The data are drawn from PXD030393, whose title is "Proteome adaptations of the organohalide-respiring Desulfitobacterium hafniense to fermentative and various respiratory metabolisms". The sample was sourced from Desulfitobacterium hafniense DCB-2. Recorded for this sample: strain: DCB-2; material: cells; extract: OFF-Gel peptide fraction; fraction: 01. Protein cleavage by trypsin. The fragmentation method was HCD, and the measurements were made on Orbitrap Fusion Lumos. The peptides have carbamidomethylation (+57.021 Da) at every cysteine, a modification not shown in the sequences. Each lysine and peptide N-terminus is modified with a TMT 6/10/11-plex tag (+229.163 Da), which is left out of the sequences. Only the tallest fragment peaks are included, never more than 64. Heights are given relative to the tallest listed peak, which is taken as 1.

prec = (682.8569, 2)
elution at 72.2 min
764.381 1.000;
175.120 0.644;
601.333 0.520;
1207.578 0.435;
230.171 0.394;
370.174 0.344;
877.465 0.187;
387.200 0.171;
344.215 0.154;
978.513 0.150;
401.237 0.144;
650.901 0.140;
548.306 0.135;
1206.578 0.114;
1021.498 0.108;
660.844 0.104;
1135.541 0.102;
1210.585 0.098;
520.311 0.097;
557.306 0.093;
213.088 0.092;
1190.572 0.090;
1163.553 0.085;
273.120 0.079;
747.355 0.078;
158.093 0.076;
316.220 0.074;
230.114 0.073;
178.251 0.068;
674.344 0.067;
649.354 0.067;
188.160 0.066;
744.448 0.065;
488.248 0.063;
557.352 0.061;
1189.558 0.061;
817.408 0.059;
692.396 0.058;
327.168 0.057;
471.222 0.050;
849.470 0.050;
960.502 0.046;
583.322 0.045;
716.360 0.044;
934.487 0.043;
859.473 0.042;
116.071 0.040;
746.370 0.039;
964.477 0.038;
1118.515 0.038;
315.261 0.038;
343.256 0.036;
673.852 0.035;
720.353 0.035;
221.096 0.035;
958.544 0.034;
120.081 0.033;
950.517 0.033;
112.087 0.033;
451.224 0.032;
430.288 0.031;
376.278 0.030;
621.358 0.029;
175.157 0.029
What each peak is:
m/z 175.120: y1
m/z 387.200: y3
m/z 488.248: y4
m/z 601.333: y5
m/z 716.360: y6
m/z 817.408: y7
m/z 964.477: y8
m/z 1021.498: y9
m/z 344.215: b1
m/z 401.237: b2
m/z 548.306: b3
m/z 649.354: b4
m/z 764.381: b5
m/z 877.465: b6
m/z 978.513: b7
m/z 158.093: y1-NH3
m/z 273.120: y2-NH3
m/z 370.174: y3-NH3
m/z 471.222: y4-NH3
m/z 583.322: y5-H2O
m/z 746.370: b5-H2O
m/z 747.355: b5-NH3
m/z 960.502: b7-H2O
m/z 316.220: a1
m/z 520.311: a3
m/z 621.358: a4
m/z 849.470: a6
m/z 950.517: a7
m/z 673.852: prec-H2O++
m/z 674.344: prec-NH3++
m/z 213.088: internal PD
m/z 112.087: immonium R-NH3
m/z 120.081: immonium F
m/z 230.171: intact tag
Sequences that fit: {"NGFTDITPDR": "99%"}
Mods: only the fixed ones; Molecular formula: C56[13C]4H94N15[15N]O20; Calculated mass: 1363.6935 Da; Precursor mass error: +4.2 ppm; Explained intensity: 70%; Bonds covered: 8 of 9; Source protein: L-lactate permease (Dhaf_3390, B8G2Q8); Position in protein: 93-102; Taxon: Desulfitobacterium hafniense; Observed mass: 1363.699 Da